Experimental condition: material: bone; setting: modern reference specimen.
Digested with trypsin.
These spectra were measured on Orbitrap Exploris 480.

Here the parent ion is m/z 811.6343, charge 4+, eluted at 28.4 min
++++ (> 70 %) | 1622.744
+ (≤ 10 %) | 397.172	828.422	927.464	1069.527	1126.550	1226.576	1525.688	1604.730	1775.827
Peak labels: 828.422 [y8], 1069.527 [y11], 1126.550 [y12], 1775.827 [b20]
Call: GP(ox)SGPP(ox)GPDGNKGEP(ox)GVVGAP(ox)GTAGPSGPSGLP(ox)GER [very weak, 10%]; else GPSGPP(ox)GP(ox)DGNKGEP(ox)GVVGAP(ox)GTAGPSGPSGLP(ox)GER [very weak, 10%]; else GPSGP(ox)P(ox)GPDGNKGEP(ox)GVVGAP(ox)GTAGPSGPSGLP(ox)GER [very weak, 10%]
Precursor neutral mass: 3242.508 Da